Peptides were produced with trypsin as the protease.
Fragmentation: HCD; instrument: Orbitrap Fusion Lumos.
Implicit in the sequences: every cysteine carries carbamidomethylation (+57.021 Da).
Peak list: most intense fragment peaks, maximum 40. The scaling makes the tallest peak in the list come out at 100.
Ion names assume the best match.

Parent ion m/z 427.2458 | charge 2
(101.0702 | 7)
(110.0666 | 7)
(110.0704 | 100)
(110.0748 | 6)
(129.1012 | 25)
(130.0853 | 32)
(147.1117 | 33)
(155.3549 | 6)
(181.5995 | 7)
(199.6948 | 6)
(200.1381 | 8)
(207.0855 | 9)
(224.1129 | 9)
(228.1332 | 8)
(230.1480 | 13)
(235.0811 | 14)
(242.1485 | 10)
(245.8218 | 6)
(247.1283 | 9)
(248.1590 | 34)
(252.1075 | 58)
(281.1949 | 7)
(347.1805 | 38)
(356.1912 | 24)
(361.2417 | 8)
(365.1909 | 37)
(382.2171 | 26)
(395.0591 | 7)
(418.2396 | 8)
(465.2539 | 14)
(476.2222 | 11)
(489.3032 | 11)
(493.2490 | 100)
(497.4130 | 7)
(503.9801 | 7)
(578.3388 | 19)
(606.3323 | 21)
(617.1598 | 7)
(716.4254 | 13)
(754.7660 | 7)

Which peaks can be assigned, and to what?
| m/z | ion |
|---|---|
| 101.07 | Q immonium |
| 110.07 | H immonium |
| 129.10 | y1-H2O+ |
| 130.09 | y1-NH3+ |
| 147.11 | y1+ |
| 200.14 | NL-CO internal |
| 224.11 | a2+ |
| 228.13 | NL internal |
| 230.15 | y2-H2O+ |
| 235.08 | b2-NH3+ |
| 242.15 | LQ internal |
| 247.13 | b4++ |
| 248.16 | y2+ |
| 252.11 | b2+ |
| 347.18 | b3-H2O+ |
| 356.19 | NLQ internal |
| 361.24 | y3+ |
| 365.19 | b3+ |
| 418.24 | p-H2O++ |
| 465.25 | a4+ |
| 476.22 | b4-NH3+ |
| 489.30 | y4+ |
| 493.25 | b4+ |
| 578.34 | a5+ |
| 606.33 | b5+ |
| 716.43 | y6+ |

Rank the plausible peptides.
HNLQITK (very strong)

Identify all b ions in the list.
b2, b3, b4 and b5.